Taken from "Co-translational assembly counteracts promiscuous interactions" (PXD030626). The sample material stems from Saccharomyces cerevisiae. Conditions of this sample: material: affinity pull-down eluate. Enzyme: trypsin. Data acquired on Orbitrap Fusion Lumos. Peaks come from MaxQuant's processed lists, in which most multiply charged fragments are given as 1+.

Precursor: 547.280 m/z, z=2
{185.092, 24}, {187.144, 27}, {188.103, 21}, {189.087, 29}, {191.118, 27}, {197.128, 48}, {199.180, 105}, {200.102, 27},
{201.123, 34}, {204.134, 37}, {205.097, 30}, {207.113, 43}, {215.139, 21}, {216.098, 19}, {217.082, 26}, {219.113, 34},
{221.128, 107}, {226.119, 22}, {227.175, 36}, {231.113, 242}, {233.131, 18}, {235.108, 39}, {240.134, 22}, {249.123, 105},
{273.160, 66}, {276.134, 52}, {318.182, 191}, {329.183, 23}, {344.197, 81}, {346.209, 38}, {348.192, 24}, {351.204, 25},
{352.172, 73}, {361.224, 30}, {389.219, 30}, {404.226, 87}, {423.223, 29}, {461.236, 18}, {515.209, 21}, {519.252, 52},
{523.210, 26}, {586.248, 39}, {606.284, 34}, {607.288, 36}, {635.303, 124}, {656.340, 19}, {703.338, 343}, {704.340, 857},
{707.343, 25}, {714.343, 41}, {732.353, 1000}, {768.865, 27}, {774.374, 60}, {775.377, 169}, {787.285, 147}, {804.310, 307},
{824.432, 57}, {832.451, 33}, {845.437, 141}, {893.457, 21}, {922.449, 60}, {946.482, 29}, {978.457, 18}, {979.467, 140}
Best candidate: FTLPSSDQAK, probability 99%
Molecular formula: C48H76N12O17
Matched intensity: 36%
Bond coverage: 6 of 9
Observed mass: 1092.545 Da
Order not fixed by the main ion series: Q8-K10
Fragment matches: 201.123: y2-NH3 | 221.128: a2 | 231.113: b2-H2O | 249.123: b2 | 329.183: y3-NH3 | 344.197: b3-H2O | 346.209: y3 | 423.223: y8 2+ | 461.236: y4 | 515.209: int PSSDQ | 586.248: int PSSDQA | 635.303: y6 | 714.343: y7-H2O | 732.353: y7 | 845.437: y8 | 946.482: y9